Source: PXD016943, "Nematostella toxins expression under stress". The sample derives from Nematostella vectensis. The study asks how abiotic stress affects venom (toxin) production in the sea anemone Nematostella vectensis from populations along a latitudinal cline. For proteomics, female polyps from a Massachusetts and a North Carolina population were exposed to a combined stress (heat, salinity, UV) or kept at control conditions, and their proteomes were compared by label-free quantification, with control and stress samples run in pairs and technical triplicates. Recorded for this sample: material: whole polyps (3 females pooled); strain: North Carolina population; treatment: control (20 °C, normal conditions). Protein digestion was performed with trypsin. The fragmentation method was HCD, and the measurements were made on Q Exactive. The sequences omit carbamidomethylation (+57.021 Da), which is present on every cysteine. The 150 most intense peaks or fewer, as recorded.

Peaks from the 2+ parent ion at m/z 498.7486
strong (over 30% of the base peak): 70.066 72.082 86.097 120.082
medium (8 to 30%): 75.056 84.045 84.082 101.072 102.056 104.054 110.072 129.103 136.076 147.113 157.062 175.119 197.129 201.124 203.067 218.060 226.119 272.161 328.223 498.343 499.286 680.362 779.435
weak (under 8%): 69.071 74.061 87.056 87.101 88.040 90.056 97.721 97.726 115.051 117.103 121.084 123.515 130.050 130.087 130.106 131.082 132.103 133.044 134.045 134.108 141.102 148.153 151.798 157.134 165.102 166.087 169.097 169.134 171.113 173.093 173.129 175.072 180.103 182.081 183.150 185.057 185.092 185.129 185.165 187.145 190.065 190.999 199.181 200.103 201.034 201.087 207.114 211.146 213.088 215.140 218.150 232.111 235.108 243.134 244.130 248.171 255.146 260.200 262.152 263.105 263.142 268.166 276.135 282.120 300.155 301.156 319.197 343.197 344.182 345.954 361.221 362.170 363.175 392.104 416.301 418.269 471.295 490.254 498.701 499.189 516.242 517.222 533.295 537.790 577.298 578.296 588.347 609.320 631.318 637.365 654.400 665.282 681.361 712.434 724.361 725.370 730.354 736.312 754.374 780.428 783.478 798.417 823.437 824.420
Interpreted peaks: 72.082 [immonium V] | 120.082 [immonium F] | 129.103 [y1-H2O] | 84.082 [immonium K-NH3] | 218.060 [b2] | 680.362 [y6] | 272.161 [VTA internal] | 779.435 [y7] | 147.113 [y1] | 201.124 [y2-NH3] | 88.040 [immonium D] | 319.197 [y3] | 121.084 [immonium F iso1] | 218.150 [y2] | 74.061 [immonium T] | 362.170 [VFD internal] | 190.065 [a2] | 418.269 [y4] | 681.361 [y6 iso1] | 130.087 [y1-NH3] | 133.044 [immonium C(cam)] | 533.295 [y5] | 130.106 [y1-H2O iso1]
Sequence: GCVFDVTAK, 85%
Modifications: only the fixed ones
Bonds covered: 7 of 8
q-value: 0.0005
Source protein: Macrophage mannose receptor 1-like (NEMVEDRAFT_v1g196785, A7RGD7)
Order not shown by the fragments: G1-C2